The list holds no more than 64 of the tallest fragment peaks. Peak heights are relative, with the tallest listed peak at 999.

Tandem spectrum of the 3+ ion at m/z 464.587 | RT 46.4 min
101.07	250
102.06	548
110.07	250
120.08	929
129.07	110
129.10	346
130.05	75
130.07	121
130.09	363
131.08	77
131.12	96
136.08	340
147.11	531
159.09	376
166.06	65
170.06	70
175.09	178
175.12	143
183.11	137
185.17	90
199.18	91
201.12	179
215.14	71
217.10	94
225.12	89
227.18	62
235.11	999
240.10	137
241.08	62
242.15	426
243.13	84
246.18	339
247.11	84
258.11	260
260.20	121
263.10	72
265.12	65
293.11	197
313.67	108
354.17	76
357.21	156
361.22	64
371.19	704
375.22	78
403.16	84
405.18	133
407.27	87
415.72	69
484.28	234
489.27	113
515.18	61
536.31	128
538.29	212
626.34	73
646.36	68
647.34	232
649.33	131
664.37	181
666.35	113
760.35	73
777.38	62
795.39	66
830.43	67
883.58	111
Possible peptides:
#1 IQELLEQYEVK, 99%
Modifications: none; Theoretical neutral mass: 1390.7344 Da; Intensity explained: 41%; Bond coverage: 9 of 10; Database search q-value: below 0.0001
What each peak is: 147.11 = y1, 246.18 = y2, 375.22 = y3, 538.29 = y4, 666.35 = y5, 795.39 = y6, 242.15 = b2, 371.19 = b3, 484.28 = b4, 129.10 = y1-H2O, 130.09 = y1-NH3, 357.21 = y3-H2O, 777.38 = y6-H2O, 225.12 = b2-NH3, 354.17 = b3-NH3, 101.07 = imm Q, 102.06 = imm E, 136.08 = imm Y

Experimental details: Enzyme used for proteolysis: trypsin. Fragment ions were generated by HCD.